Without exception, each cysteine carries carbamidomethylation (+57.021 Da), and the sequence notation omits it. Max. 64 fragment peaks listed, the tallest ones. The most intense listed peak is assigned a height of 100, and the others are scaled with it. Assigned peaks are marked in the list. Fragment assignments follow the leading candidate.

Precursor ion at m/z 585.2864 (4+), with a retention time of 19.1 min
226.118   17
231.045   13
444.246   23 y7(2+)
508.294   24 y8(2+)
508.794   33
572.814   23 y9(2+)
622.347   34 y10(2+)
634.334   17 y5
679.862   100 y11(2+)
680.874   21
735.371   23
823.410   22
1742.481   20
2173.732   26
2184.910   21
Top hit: MDKSAGNFEDVEKPRPAYQR
Match probability: 90%
Not ruled out: none
Molecular formula: C100H156N30O33S
Calculated monoisotopic mass: 2337.1172 Da
Matched intensity: 53%
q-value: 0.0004
Protein: Src substrate cortactin-like isoform X1 (LOC106587066, A0A1S3PS18)
Residues: 316-335
Residues whose order the peaks leave open: M1-E9, P14-R15, P16-R20

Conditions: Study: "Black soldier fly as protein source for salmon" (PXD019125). Species of origin: Salmo salar. Experimental condition: material: skin mucus; time: 7 weeks of feeding. The digesting enzyme was trypsin. Note that the data were acquired on Q Exactive with HCD fragmentation.